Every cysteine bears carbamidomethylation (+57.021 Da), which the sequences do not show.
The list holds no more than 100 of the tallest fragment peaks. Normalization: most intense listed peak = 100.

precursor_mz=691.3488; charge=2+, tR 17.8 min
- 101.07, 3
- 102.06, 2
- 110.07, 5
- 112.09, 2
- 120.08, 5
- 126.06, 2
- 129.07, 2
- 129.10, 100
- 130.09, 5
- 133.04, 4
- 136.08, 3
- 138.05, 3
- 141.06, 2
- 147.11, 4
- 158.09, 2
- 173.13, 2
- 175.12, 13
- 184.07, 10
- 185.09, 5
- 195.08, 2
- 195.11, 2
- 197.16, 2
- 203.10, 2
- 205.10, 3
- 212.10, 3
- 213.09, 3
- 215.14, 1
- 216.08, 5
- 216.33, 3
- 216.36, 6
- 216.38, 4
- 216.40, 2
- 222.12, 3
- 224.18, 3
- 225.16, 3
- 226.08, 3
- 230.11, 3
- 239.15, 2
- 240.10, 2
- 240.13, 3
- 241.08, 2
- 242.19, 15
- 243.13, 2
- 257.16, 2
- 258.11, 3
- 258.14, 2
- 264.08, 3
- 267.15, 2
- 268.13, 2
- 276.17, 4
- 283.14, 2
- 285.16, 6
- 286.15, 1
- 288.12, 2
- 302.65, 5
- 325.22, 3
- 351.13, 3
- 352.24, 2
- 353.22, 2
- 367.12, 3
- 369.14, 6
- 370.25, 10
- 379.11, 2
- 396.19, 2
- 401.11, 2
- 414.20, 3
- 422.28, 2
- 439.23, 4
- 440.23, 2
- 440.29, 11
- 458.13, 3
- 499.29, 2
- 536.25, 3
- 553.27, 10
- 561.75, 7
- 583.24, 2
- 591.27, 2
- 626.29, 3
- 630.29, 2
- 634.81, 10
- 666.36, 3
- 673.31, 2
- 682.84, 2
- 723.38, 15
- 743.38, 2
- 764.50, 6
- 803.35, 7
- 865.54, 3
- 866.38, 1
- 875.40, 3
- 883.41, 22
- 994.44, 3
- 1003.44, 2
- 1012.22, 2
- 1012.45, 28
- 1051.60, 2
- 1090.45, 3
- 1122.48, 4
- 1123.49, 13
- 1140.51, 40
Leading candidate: LKQECGINYTR
Match confidence: confident, 99%
Modifications: only the fixed ones
Precursor error: +0.8 ppm
Explained intensity: 46%
Backbone bonds with an ion: 10 of 10
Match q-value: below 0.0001
Protein match: Cullin (EmuJ_000769800, A0A068YA33)
Position in protein: 353-363
Measured neutral mass: 1380.683 Da
Order not shown by the fragments: none
Assignments: 175.12 = y1, 276.17 = y2, 439.23 = y3, 553.27 = y4, 666.36 = y5, 723.38 = y6, 883.41 = y7, 1012.45 = y8, 1140.51 = y9, 634.81 = y10^2, 242.19 = b2, 370.25 = b3, 499.29 = b4, 158.09 = y1-17, 536.25 = y4-17, 866.38 = y7-17, 994.44 = y8-18, 1123.49 = y9-17, 561.75 = y9-18^2, 626.29 = y10-17^2, 224.18 = b2-18, 225.16 = b2-17, 352.24 = b3-18, 353.22 = b3-17, 682.84 = prec-17^2, 230.11 = internal QE-28, 240.10 = internal QE-18, 257.16 = internal KQ, 258.11 = internal QE, 285.16 = internal GIN, 101.07 = imm. Q, 102.06 = imm. E, 112.09 = imm. R-17, 133.04 = imm. C(cam), 136.08 = imm. Y

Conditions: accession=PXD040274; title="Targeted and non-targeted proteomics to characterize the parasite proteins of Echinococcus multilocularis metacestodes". The sample was obtained from Echinococcus multilocularis. Sample details: material: metacestode vesicle tissue; method: nanoLC C18, Q Exactive, data-dependent label-free. Digested with trypsin. Frag. method: HCD.